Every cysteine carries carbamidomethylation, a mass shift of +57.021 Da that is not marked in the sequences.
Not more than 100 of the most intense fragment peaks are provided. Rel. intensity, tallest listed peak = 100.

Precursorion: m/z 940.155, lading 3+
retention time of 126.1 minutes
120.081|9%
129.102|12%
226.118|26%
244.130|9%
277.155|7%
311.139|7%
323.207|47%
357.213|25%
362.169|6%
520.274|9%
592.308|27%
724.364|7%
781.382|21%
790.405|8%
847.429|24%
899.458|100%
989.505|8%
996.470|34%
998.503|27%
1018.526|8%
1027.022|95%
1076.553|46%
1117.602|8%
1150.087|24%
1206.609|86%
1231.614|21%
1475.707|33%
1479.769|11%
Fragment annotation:
- y6, 724.364
- y7 +G, 781.382
- y10 +GSA, 996.470
- y12 +PI, 1206.609
- y15 +PGD, 1475.707
- y18^2 +PPK, 899.458
- y20^2 +PT, 998.503
- y21^2 +G, 1027.022
- y22^2 +V, 1076.553
- y23^2 +F, 1150.087
- y24^2 +Y, 1231.614
- b3 +GSV, 244.130
- b4 +I, 357.213
- b5 +Y, 520.274
- y20-18^2, 989.505
- b3-18, 226.118
- int(IY), 277.155
- int(YF), 311.139
- int(PPK), 323.207
- int(PPKPGD), 592.308
- F immonium, 120.081
Peptide candidates:
1. GSVIYFVGPTPPKPGDPIGSAGPTTSYR, 0.90
PTMs: none
Formula: C129H196N32O39
Calculated mass: 2817.4337 Da
Matched intensity: 90%
Stretches of unproven order: G1-V3, P9-T10, P11-K13, P14-D16, P17-I18, G19-A21, P23-R28

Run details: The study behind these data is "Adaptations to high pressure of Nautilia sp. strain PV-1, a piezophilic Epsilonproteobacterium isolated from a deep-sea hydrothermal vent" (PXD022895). Taxon: Nautilia sp. PV-1. Sample details: strain: PV-1; material: cells; genome: NZ_CP026530. Protein cleavage by trypsin. Instrument for these spectra: Q Exactive HF.